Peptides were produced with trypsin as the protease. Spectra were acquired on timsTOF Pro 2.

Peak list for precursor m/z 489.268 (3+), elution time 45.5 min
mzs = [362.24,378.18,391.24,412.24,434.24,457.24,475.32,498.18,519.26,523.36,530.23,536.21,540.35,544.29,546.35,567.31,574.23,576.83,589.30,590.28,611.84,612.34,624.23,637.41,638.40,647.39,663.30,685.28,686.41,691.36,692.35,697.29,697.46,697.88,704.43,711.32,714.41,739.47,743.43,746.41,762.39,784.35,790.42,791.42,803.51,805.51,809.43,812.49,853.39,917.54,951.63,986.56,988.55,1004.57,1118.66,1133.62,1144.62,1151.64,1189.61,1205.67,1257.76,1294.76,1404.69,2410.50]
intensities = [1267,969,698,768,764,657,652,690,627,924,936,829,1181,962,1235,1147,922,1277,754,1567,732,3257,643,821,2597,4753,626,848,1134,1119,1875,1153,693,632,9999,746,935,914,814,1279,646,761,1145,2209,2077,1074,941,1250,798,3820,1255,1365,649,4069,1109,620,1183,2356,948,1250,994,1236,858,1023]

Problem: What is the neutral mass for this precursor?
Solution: 1464.782 Da, i.e. (m/z − 1.00728) × 3.

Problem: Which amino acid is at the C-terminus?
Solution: That is lysine (K).

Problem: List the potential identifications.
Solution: ATAAFSNVGTAISKK - 0.99

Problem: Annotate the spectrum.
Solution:
362.24  y3
475.32  y4
546.35  y5
567.31  y11-H2O 2+
611.84  y12 2+
663.30  b7
686.41  y7-H2O
697.88  y14 2+
704.43  y7
803.51  y8
917.54  y9
986.56  y10-H2O
1004.57  y10
1133.62  y11-H2O
1151.64  y11